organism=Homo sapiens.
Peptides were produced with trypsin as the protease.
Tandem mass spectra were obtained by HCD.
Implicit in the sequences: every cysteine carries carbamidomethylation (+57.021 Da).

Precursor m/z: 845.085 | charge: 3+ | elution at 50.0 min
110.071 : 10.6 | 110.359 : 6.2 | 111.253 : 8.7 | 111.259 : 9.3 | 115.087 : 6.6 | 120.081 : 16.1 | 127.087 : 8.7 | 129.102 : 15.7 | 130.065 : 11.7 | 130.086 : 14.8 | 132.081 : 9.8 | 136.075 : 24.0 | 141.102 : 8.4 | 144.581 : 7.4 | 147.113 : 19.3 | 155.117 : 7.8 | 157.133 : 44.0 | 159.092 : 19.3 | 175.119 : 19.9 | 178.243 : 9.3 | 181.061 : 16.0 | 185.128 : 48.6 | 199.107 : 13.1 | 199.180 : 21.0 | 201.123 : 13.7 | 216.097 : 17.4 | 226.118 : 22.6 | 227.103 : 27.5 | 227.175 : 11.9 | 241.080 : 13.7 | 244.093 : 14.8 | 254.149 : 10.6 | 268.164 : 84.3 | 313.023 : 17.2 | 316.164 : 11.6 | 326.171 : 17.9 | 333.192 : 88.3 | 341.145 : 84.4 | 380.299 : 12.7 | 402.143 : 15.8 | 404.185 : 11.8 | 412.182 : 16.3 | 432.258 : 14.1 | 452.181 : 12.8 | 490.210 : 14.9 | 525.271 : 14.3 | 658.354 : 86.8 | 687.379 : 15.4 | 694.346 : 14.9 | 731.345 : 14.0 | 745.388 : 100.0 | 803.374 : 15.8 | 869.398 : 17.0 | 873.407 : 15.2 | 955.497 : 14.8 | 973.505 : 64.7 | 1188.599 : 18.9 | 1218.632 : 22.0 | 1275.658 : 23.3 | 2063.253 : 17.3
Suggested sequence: LASYWAQPQDALSQEVSPEVWK at M+1 90%
Modified residues: none; Theoretical neutral mass: 2531.2333 Da; Matched intensity: 61%; Protein: Acylglycerol kinase, mitochondrial (AGK, Q53H12); Order not shown by the fragments: L1-A2, S3-L12, S13-Q14, E15-V16, P18-E19
Explained peaks: 129.102 y1-H2O; 130.086 y1-NH3; 136.075 immonium Y; 147.113 y1; 157.133 a2; 159.092 immonium W; 185.128 b2; 199.107 internal-PE-CO; 201.123 internal-LS; 216.097 internal-SQ; 226.118 internal-QP; 227.103 internal-PE; 244.093 internal-QD; 254.149 b3-H2O; 316.164 y2-NH3; 326.171 internal-PEV; 333.192 y2; 341.145 internal-PQD; 412.182 internal-PQDA; 432.258 y3; 658.354 y5; 745.388 y6; 803.374 b7-NH3; 955.497 y8-H2O; 973.505 y8; 1188.599 y10